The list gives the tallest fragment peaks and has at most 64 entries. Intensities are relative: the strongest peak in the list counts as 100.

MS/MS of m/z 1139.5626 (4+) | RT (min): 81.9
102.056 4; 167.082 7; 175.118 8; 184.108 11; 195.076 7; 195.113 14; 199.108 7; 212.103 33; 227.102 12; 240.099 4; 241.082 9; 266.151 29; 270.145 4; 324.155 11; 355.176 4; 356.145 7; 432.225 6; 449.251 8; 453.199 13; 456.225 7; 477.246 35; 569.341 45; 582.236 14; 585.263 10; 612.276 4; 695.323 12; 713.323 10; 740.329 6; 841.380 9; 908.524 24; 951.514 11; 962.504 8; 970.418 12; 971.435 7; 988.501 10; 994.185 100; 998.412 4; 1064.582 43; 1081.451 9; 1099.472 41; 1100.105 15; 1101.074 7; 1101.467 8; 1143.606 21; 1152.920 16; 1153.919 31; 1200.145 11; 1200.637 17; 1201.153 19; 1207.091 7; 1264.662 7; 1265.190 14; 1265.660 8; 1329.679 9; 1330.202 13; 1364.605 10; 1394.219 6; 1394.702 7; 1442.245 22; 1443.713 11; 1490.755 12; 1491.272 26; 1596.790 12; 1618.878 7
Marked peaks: y1 +R at 175.12, y5 at 569.34, y8 +PLE at 908.52, y16(2+) at 951.51, y18(2+) +PE at 1064.58, y19(2+) +A at 1100.11, y20(2+) +S at 1143.61, y21(2+) +L at 1200.15, y22(2+) +E at 1264.66, y25(2+) +PEE at 1442.25, y26(2+) +P at 1490.76, y26(3+) at 994.19, y31(3+) at 1152.92, b2 +TP at 199.11, b3 +A at 270.15, b4 +W at 456.23, b5 +E at 585.26, b6 +Q at 713.32, b7 +Q at 841.38, b8 +E at 970.42, b9 +E at 1099.47, b12 +PPA at 1364.61, b6-H2O at 695.32, b9-H2O at 1081.45, internal-PN-CO at 184.11, internal-PP at 195.11, internal-PN at 212.10, internal-EP at 227.10, internal-PPA at 266.15, internal-EPP at 324.16, internal-PAW at 355.18, internal-EEP at 356.15, internal-EEPP at 453.20, internal-PPAPN at 477.25, internal-PPEEE at 582.24, internal-PAWEQ at 612.28, internal-PAWEQQ at 740.33, imm. E at 102.06, y21(2+) iso1 at 1200.64
Rank 1: TPAWEQQEEPPAPNPPEEELSAPEQRPLQLEEPLEPSPLR (0.99)
Modified residues: none | Molecular formula: C201H308N52O69 | Calculated monoisotopic mass: 4554.2191 Da | Precursor mass error: +0.5 ppm | Bond coverage: 20 of 39 | Precursor neutral mass: 4554.221 Da

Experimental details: Organism of origin: Homo sapiens. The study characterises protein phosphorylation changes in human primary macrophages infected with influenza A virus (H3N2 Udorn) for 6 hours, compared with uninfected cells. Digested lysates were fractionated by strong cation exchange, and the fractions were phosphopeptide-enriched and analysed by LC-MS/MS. Recorded for this sample: material: primary macrophages; treatment: influenza A virus infection (H3N2 Udorn); time: 6 h; extract: phosphopeptide enrichment (iron affinity); method: Q Exactive positive DDA top10 HCD, 110 min gradient. Proteolysis was carried out with trypsin. The method of fragmentation was HCD.